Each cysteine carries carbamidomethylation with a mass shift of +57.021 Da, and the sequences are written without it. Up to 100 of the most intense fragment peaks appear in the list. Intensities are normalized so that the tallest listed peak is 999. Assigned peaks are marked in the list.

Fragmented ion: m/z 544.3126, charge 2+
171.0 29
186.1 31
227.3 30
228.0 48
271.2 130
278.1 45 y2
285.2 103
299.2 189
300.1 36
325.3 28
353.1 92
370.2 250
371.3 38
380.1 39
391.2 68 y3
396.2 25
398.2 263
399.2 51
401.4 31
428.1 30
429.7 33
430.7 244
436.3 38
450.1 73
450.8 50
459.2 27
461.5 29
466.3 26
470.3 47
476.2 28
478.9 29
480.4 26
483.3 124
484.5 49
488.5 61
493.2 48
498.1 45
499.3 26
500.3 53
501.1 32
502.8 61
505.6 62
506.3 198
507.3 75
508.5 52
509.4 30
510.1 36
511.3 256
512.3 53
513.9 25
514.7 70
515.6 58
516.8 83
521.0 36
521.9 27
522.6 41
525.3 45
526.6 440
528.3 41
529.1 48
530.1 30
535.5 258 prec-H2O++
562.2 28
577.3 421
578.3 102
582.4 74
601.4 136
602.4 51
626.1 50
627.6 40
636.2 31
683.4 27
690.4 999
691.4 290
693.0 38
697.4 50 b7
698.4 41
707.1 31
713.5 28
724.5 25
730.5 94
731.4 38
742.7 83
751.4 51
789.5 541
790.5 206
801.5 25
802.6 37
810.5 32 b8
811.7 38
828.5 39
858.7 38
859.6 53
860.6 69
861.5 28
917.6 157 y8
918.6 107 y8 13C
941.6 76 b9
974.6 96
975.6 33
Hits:
1. VAPETKAIMK (90%)
Modifications: none
Formula: C48H86N12O14S
Theoretical neutral mass: 1086.6107 Da
Error: -0.1 ppm
Intensity explained: 9%
Cleavages seen: 4 of 9
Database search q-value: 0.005
Neutral mass: 1086.611 Da
Stretches of unproven order: V1-A2, P3-A7

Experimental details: The sample material stems from Homo sapiens. The study looks for protein interaction partners of IFITM1 in SiHa cervical cancer cells, to explain how IFITM1/3 support interferon gamma induced synthesis of proteins such as HLA-B. SBP-tagged IFITM1 or empty SBP vector was expressed in SILAC light or heavy labelled cells, and streptavidin pull-downs at 24 h and 48 h after transfection were mixed and analysed by LC-MS/MS. Sample details: strain: SiHa; material: cell lysate streptavidin pull-down eluate; time: 48 h after transfection; extract: streptavidin affinity purification; silac mix: SBP-IFITM1 pull-down vs SBP-empty vector pull-down. The proteins were cleaved with trypsin. The mass spectrometer used was LTQ Orbitrap Elite, with CID as the fragmentation method. The fragment scans are low resolution (about ±0.5 m/z).